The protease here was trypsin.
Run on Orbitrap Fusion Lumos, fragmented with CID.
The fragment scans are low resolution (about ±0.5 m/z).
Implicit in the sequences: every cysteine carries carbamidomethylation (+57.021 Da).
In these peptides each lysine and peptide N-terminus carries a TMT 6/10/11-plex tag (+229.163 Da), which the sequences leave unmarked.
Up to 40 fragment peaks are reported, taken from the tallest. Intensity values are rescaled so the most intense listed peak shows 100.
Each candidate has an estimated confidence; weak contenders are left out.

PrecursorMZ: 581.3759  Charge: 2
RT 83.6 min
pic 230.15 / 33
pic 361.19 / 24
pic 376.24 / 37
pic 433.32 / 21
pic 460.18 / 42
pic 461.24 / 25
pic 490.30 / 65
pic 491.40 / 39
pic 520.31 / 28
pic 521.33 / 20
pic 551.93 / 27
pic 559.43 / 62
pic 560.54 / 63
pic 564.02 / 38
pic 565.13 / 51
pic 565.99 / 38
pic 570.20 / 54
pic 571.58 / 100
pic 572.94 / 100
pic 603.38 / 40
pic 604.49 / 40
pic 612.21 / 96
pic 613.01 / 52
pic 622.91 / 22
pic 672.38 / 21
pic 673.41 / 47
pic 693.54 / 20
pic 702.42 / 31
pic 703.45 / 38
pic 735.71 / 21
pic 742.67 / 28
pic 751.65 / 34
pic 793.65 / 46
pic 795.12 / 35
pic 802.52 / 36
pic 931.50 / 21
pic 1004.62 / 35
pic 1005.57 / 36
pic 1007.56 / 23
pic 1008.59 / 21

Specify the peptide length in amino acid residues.
7 residues in total.

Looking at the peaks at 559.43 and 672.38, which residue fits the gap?
Gap 112.95: leucine or isoleucine (L/I), residue mass 113.08.

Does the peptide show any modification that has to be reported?
No, none.

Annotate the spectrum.
* 361.19 = b1
* 376.24 = y1
* 433.32 = y2
* 460.18 = b2
* 490.30 = y3
* 559.43 = b3
* 603.38 = y4
* 672.38 = b4
* 702.42 = y5

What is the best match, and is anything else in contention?
MVVLGGK (prob. 99%)

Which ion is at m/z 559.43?
For m/z 559.43, the assignment is b3: the first 3 residues (MVV), charge 1+.

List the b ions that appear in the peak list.
b1, b2, b3 and b4.

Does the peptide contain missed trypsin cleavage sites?
No missed sites.